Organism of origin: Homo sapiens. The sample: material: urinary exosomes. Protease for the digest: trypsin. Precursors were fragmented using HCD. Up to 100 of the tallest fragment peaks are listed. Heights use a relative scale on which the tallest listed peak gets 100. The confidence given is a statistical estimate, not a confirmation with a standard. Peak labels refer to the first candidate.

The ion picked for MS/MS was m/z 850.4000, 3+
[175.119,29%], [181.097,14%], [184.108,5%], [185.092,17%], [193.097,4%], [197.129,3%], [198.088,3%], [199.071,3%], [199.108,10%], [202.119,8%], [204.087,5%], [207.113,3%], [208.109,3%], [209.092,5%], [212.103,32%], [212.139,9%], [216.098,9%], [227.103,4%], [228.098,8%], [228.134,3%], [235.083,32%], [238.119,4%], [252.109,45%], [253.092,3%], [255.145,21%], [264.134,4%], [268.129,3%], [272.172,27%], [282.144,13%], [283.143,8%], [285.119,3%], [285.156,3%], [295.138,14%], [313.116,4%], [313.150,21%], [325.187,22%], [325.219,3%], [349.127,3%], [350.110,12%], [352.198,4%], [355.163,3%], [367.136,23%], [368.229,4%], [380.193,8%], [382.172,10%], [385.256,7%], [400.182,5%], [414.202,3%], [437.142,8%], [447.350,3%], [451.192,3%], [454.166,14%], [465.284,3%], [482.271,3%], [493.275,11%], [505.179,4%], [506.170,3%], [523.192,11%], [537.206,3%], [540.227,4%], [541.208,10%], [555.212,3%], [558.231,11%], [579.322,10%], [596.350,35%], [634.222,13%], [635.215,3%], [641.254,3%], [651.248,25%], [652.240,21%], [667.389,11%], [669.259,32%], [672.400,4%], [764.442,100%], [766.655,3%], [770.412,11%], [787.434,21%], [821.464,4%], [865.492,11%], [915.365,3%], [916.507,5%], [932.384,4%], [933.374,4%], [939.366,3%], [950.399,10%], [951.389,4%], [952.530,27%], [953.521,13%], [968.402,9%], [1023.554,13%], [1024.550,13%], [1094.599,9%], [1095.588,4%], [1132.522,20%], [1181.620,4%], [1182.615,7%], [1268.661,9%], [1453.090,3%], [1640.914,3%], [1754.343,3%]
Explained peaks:
- 175.119: y1 +R
- 272.172: y2 +P
- 385.256: y3 +L
- 596.350: y5 +PN
- 667.389: y6 +A
- 764.442: y7 +P
- 865.492: y8 +T
- 952.530: y9 +S
- 1023.554: y10 +A
- 1094.599: y11 +A
- 1181.620: y12 +S
- 1268.661: y13 +S
- 252.109: b2 +NH
- 367.136: b3 +D
- 454.166: b4 +S
- 669.259: b6 +SQ
- 968.402: b9 +PTT
- 255.145: y2-NH3
- 368.229: y3-NH3
- 482.271: y4-NH3
- 579.322: y5-NH3
- 235.083: b2-NH3
- 349.127: b3-H2O
- 350.110: b3-NH3
- 437.142: b4-NH3
- 523.192: b5-H2O
- 651.248: b6-H2O
- 652.240: b6-NH3
- 950.399: b9-H2O
- 951.389: b9-NH3
- 181.097: PT-H2O internal
- 184.108: PN-CO internal
- 185.092: PS internal
- 198.088: SQ-H2O internal
- 199.108: PT internal
- 212.103: PN internal
- 216.098: SQ internal
- 228.134: NL internal
- 253.092: HD internal
- 295.138: SQP-H2O internal
- 313.150: SQP internal
- 325.187: PNL internal
- 380.193: PAPN internal
- 400.182: SSQP internal
- 414.202: SQPT internal
- 493.275: PAPNL internal
- 1024.550: y10 13C
Candidate: NHDSSQPTTPSQ[Deamidated]SSAASTPAPNLPR - 85% or NHDSSQPTTPSQSSAASTPAPNLPR selected as M+1 - 15%
Either deamidation, or the instrument picked a heavier isotope.
Share of listed intensity explained: 72%
Cleavages seen: 17 of 24
From protein: Multivesicular body subunit 12B (MVB12B, Q9H7P6)
Position in protein: 197-221
Taxon: Homo sapiens
Measured neutral mass: 2548.178 Da
Order not shown by the fragments: N1-H2, S5-Q6, P7-T9, P10-Q12, P21-N22